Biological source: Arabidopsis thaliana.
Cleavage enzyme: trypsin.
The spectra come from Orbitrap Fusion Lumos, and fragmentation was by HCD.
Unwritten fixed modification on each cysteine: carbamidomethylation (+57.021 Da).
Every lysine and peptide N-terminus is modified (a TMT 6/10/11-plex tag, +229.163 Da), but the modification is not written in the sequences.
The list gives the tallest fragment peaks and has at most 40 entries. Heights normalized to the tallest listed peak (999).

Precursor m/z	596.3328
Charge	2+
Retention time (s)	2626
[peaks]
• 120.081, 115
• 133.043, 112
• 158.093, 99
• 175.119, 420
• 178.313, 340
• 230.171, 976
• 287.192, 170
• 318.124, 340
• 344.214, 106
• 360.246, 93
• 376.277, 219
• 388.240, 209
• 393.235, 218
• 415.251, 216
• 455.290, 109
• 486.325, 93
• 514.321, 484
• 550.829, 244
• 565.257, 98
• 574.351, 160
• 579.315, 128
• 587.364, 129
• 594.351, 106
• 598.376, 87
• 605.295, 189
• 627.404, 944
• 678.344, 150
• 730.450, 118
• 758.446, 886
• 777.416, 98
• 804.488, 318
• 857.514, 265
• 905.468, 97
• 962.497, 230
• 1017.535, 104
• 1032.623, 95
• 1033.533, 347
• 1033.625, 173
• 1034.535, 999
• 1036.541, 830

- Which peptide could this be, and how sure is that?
  GGAVLMVCR
Conf.: 99%

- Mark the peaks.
  133.043	immonium C(cam)
158.093	y1-NH3
175.119	y1
230.171	whole tag
287.192	b1
318.124	y2-NH3
344.214	b2
415.251	b3
486.325	a4
514.321	b4
565.257	y4
627.404	b5
678.344	y5
730.450	a6
758.446	b6
777.416	y6
857.514	b7
905.468	y8
1017.535	b8

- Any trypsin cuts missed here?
  No missed cleavages.

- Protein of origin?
  Eukaryotic translation initiation factor 3 subunit G (AT9943_LOCUS10712, A0A7G2EKT1), residues 377 to 385; the same sequence is also encoded elsewhere (other genes: 4).